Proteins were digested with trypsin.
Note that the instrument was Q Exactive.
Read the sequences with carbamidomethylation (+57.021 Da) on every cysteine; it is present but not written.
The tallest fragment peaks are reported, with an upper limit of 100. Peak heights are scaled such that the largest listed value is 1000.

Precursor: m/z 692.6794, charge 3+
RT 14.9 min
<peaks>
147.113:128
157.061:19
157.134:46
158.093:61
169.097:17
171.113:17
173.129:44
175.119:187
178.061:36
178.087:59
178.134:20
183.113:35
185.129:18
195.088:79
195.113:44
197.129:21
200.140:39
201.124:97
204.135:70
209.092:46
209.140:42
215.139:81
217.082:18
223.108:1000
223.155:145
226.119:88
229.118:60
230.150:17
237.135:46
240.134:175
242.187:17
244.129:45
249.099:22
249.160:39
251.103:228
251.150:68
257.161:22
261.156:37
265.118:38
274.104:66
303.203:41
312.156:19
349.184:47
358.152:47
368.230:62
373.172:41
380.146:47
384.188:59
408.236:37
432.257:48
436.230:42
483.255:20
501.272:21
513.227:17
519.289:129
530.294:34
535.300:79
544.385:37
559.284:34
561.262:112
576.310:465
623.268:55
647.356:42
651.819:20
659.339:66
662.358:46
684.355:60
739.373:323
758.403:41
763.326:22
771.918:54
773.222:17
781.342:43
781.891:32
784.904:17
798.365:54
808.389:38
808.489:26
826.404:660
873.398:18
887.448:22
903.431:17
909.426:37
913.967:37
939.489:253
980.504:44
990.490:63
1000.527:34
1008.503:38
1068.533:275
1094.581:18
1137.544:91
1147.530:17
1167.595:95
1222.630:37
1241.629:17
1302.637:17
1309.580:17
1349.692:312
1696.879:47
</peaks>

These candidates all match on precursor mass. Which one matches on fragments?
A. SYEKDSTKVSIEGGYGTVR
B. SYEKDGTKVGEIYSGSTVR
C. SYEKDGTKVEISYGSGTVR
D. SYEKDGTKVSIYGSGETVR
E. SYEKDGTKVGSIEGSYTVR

C
Matched b and y ion counts: 7 for A, 12 for B, 18 for C, 11 for D and 11 for E.

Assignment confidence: high, 99%
Assigned peaks:
  158.093 y1-NH3
  173.129 int IS-CO
  175.119 y1
  183.113 int IS-H2O
  201.124 int IS
  223.108 a2
  229.118 int VE
  230.150 int TK
  244.129 int KD
  251.103 b2
  257.161 y2-NH3
  274.104 int DGT
  373.172 int EKD
  380.146 b3
  432.257 y4
  519.289 y5
  559.284 y6-NH3
  576.310 y6
  623.268 b5
  739.373 y7
  763.326 b7-H2O
  781.342 b7
  784.904 y15(2+)
  808.389 y8-H2O
  826.404 y8
  909.426 b8
  939.489 y9
  980.504 a9
  990.490 b9-H2O
  1008.503 b9
  1068.533 y10
  1137.544 b10
  1167.595 y11
  1696.879 y16